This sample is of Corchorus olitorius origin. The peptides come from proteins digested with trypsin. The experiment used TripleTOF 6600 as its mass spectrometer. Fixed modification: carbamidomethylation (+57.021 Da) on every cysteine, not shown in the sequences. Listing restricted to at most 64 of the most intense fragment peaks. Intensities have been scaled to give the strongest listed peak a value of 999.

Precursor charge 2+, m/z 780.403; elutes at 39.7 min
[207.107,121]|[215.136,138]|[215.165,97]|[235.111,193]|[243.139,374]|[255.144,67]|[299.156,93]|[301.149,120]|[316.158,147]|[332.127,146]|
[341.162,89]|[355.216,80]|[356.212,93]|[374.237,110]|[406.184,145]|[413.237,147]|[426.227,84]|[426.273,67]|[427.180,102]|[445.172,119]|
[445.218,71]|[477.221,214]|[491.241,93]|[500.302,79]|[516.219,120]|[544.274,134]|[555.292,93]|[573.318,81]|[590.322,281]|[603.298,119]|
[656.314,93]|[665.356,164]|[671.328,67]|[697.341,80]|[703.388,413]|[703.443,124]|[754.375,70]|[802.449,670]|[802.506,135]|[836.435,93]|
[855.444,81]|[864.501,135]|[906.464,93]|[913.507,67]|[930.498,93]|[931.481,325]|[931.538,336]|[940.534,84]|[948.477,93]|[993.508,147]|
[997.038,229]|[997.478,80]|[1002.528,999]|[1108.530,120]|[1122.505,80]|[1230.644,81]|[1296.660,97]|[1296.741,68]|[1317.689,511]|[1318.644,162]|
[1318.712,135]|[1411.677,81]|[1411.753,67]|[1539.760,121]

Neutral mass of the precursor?
M = (m/z − 1.00728) × 2 = 1558.791 Da.

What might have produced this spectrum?
LESDLAEVLLAACR
Match probability: 99%

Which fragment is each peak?
y9: 1002.53
y7: 802.45
y12: 1317.69
y6: 703.39
b2: 243.14
y8: 931.48
y5: 590.32
y4: 477.22
int LAEV: 413.24
y3: 406.18
a2: 215.14
y12 13C: 1318.71
b4-18: 427.18
y11: 1230.64
y8-18: 913.51

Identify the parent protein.
phosphoribosylamine--glycine ligase (COLO4_17713, A0A1R3JBW9), residues 399 to 412.

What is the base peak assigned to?
m/z 1002.528 is identified as y9, representing the last 9 residues (AEVLLAACR), charge 1+.

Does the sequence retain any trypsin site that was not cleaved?
No site was missed.